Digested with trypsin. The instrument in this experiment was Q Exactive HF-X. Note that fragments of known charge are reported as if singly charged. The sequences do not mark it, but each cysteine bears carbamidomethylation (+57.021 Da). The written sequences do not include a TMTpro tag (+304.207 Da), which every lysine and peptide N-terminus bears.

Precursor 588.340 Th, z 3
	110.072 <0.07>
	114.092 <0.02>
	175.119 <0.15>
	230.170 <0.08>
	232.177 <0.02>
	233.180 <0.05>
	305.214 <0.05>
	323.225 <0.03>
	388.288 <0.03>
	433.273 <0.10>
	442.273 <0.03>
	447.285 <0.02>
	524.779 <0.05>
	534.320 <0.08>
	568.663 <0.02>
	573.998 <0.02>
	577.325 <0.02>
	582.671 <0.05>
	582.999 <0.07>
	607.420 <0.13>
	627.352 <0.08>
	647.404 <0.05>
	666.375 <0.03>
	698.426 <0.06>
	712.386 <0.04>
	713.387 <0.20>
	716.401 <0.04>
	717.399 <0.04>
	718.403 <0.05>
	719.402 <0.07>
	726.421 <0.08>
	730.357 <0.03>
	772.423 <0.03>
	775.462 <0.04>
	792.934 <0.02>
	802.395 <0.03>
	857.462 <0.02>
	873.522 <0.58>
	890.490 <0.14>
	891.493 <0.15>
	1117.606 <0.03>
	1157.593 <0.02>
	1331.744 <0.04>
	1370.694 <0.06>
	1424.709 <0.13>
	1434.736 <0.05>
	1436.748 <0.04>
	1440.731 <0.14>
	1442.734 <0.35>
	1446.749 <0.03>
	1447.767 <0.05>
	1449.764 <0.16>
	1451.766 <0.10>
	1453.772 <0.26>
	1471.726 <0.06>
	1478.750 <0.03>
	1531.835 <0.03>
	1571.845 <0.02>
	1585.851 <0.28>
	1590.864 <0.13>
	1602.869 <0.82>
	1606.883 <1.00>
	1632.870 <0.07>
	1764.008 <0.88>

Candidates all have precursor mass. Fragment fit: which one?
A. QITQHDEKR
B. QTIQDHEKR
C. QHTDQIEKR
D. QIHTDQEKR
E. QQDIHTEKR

(B)
Matches (b and y ions) = 5 for A, 8 for B, 3 for C, 3 for D and 3 for E.

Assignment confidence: almost certain
Labelled peaks: y4 = 873.522; b5+i = 891.493; y1 = 175.119; b5 = 890.490; y2 = 607.420; b1 = 433.273; b2 = 534.320; imm. H = 110.072; b3 = 647.404; intact tag = 305.214; b4 = 775.462